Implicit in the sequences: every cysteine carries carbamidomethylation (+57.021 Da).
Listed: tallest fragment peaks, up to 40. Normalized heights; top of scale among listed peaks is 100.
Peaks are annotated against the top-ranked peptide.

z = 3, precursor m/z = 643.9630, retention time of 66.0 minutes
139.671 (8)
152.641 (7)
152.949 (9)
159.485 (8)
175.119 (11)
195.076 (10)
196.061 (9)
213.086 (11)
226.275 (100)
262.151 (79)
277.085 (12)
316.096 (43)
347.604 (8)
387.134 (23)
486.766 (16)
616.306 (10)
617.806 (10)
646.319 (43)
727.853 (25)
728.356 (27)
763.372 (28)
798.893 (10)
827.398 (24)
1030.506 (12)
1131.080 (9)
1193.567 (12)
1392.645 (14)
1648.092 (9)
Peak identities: 175.119 -> y1, 262.151 -> y2, 616.306 -> y6, 486.766 -> y9++, 617.806 -> y11++, 646.319 -> y12++, 727.853 -> y13++, 763.372 -> y14++, 798.893 -> y15++, 827.398 -> y16++, 277.085 -> b2, 213.086 -> b2-CH4SO, 316.096 -> b3-H2O, 387.134 -> b4-H2O, 728.356 -> y13++ M+1
Putative peptide: EM[Oxidation]GAAYGFDLSRPAAN[Deamidated]SR (confidence 99%)
Error: -0.8 ppm; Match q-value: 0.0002; Stretches of unproven order: E1-M2, F8-D9, L10-R12, P13-N16

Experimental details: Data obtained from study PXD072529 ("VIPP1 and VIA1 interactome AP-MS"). Species listed for the study: Synechocystis sp. PCC 6803 and Chlamydomonas reinhardtii. Sample conditions: extract: co-immunoprecipitation eluate, in-gel trypsin digest. The sample was digested using trypsin. The spectra were recorded with HCD fragmentation.